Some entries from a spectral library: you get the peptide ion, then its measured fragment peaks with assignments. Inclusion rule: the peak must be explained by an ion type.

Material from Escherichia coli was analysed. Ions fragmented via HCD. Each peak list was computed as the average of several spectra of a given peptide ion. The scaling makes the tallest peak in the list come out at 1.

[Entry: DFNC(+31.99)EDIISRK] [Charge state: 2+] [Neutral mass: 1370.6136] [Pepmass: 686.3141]
Mass int label
120.081 0.09 imm. F
129.103 0.22 y1-H2O
130.087 0.06 y1-NH3
147.113 0.12 y1
201.124 0.03 internal IS
235.108 0.31 a2
263.103 0.10 b2
377.145 0.05 b3
390.247 0.10 y3
503.332 0.11 y4
616.417 0.09 y5
714.415 1.00 y6-NH3
731.441 0.11 y6
860.486 0.11 y7
Probability: 99%